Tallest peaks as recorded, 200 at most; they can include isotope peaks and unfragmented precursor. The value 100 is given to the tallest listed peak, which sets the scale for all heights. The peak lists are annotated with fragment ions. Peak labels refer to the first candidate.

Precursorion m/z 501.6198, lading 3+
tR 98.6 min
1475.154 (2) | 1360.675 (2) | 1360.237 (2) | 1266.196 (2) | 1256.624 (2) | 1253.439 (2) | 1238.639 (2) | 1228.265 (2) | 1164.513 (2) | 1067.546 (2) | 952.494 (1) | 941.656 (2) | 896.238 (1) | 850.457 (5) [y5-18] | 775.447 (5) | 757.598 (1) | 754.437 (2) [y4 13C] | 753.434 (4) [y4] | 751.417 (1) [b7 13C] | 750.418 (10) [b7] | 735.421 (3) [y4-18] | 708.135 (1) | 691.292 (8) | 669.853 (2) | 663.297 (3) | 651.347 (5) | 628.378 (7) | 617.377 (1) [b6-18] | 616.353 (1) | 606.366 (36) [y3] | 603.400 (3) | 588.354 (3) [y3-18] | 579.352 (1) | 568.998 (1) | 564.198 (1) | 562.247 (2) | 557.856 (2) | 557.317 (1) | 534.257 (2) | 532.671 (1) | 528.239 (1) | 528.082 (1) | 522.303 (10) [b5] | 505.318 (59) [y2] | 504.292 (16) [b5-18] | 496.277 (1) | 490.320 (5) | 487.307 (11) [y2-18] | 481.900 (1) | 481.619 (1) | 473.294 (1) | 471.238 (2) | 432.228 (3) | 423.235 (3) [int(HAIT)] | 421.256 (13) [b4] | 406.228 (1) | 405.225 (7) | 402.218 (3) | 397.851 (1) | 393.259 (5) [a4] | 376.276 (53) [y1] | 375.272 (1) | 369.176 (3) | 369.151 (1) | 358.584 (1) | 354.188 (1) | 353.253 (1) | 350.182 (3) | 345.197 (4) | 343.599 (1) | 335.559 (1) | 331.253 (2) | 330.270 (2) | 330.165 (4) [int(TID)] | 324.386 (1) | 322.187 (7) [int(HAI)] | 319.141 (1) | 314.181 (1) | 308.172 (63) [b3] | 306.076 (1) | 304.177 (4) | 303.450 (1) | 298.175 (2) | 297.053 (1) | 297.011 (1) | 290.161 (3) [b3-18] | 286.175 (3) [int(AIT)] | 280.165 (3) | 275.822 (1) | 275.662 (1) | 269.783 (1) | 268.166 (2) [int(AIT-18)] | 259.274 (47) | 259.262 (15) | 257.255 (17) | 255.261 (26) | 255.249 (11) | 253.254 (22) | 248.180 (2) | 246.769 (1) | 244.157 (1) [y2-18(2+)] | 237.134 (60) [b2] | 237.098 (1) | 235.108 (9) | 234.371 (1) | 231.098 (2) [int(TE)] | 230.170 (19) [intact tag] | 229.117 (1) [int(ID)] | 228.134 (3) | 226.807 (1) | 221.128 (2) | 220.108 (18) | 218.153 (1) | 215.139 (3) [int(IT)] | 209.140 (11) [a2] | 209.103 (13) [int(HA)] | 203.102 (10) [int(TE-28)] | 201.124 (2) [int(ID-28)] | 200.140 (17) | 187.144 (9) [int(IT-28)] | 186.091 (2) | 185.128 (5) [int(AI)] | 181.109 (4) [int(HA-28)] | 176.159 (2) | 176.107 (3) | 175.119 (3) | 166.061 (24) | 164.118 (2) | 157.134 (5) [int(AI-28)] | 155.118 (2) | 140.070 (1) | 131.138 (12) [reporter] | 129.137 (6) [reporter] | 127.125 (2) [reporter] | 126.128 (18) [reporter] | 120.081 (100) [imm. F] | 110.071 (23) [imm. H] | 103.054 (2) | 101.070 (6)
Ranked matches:
  VHAITIDFTEK(tmt) (0.99)
Molecular formula: C66[13C]4H112N15[15N]O20
Theoretical neutral mass: 1501.8343 Da
Precursor mass error: +2.2 ppm
Intensity explained: 62%
Residues whose order the peaks leave open: V1-H2, I6-D7

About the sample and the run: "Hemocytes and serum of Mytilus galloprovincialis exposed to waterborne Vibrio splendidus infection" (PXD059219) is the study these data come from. Sample species: Mytilus galloprovincialis. Enzyme used for proteolysis: trypsin. Analysis was carried out on LTQ Orbitrap Elite.